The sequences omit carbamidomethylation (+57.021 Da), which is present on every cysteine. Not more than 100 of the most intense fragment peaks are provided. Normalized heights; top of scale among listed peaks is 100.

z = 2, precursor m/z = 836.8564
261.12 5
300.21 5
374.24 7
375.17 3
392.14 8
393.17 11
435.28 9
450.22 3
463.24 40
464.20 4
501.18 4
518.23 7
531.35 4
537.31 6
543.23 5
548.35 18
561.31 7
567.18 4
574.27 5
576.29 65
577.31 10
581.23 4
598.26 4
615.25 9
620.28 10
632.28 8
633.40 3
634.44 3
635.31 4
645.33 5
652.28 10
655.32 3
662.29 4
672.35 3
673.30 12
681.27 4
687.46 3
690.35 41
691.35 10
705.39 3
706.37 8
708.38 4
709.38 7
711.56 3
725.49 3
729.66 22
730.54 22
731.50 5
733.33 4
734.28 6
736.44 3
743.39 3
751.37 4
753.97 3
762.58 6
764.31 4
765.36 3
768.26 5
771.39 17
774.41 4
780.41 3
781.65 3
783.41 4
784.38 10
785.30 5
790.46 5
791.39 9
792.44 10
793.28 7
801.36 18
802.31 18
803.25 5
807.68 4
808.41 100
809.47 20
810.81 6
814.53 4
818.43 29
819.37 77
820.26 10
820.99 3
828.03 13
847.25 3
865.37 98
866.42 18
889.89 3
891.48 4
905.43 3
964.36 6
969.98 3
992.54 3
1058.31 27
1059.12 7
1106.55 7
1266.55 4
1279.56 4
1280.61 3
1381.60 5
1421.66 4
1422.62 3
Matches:
#1 SNELHQVPSNCDCL [99%]
Modified residues: only the fixed ones
Theoretical neutral mass: 1671.6981 Da
Matched intensity: 32%
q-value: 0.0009
Protein match: Urokinase-type plasminogen activator (PLAU, P00749)
Species: Homo sapiens
Observed mass: 1671.698 Da
Peptide ends: one end was not made by the enzyme
Order not shown by the fragments: S1-L4
Fragment ions: 567.18 [y4], 581.23 [b5], 615.25 [y10++], 709.38 [b6], 768.26 [y6], 771.39 [b13++], 784.38 [y13-H2O++], 790.46 [b7-H2O], 791.39 [b7-NH3], 808.41 [b7], 809.47 [b7 iso1], 828.03 [precursor-H2O++], 847.25 [y7-H2O], 865.37 [y7], 866.42 [y7 iso1], 905.43 [b8], 964.36 [y8], 992.54 [b9], 1106.55 [b10], 1266.55 [b11], 1381.60 [b12]

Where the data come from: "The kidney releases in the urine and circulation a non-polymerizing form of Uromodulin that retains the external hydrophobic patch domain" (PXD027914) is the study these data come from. The material is from Homo sapiens. The sample: method: Orbitrap Fusion Lumos, chymotrypsin digest, CID. The protease used was chymotrypsin. For these spectra the fragmentation method was CID. Fragment masses are of low resolution, good to about 0.5 m/z.